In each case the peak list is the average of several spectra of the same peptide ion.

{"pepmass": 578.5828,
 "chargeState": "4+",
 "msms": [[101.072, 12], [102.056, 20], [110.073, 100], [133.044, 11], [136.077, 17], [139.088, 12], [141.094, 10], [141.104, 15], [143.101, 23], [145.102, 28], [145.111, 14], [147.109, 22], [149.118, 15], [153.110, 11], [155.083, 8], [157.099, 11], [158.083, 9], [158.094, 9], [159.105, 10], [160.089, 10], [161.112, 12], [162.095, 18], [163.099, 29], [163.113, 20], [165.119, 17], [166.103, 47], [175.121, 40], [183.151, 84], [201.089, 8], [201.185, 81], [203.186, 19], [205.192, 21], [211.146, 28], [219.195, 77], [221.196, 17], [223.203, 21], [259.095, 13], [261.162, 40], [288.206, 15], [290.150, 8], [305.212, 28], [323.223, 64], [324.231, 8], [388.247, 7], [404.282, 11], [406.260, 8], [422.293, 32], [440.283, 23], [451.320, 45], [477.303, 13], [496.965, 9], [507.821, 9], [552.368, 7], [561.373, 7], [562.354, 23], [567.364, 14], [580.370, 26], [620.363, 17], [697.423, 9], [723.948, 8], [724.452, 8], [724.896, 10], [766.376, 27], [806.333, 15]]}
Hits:
1. [iTRAQ8plex]-TAC[Carbamidomethyl]EVAEISYK[iTRAQ8plex]K[iTRAQ8plex]: 90%
Modifications: an iTRAQ 8-plex tag on the N-terminus, carbamidomethylation on C3, an iTRAQ 8-plex tag on K11 and an iTRAQ 8-plex tag on K12
Theoretical neutral mass: 2310.3021 Da
Intensity explained: 14%
Source protein: DNA-binding transcriptional dual regulator CRP (crp, P0ACJ8)
Organism: Escherichia coli
Order not shown by the fragments: C3-E4, A6-I8, S9-K11
Fragment matches: imm E at 102.056, imm C(cam) at 133.044, imm Y at 136.077, whole tag at 305.212, b1 at 406.260, y1 at 451.320, b2 at 477.303, y4^2 at 567.364, y7^2 at 723.948, y7^2 isotope at 724.452, b4 at 766.376

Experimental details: Taxon: Escherichia coli. The peptide ions were fragmented by HCD.